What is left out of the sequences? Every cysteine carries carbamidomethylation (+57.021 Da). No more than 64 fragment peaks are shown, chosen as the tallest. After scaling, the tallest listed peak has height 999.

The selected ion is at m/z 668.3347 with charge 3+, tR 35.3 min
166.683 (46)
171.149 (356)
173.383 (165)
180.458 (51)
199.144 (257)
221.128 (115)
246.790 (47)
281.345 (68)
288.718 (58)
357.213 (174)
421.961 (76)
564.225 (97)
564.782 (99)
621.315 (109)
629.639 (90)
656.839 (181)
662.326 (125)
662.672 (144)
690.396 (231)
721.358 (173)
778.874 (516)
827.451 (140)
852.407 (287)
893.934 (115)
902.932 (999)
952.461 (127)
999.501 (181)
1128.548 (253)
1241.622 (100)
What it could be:
* VVTFDEAIEGDHPLSFAR (high)
Mods: none
Elemental formula: C90H135N23O29
Monoisotopic mass: 2001.9796 Da
Precursor error: +1.3 ppm
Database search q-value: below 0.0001
Protein match: Acetyl-coenzyme A synthetase (acsA3, A0A0D8FSF9)
Location: 237-254
Precursor neutral mass: 2001.982 Da
Order not shown by the fragments: G10-D11, P13-R18
What each peak is:
mz,ion
902.932,y16++
778.874,y14++
171.149,a2
852.407,y15++
199.144,b2
1128.548,y10
690.396,y6
656.839,y12++
999.501,y9
721.358,y13++
827.451,y7
952.461,y17++
662.326,parent-H2O+++
893.934,y16-H2O++
621.315,y11++
1241.622,y11
564.782,y10++

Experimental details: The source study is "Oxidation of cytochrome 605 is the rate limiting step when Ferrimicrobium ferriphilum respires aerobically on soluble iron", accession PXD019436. Organism(s): Ferrimicrobium acidiphilum DSM 19497. The sample: strain: DSM 19497; material: cells. Protease used: trypsin. Note that the data were acquired on Orbitrap Fusion with HCD fragmentation.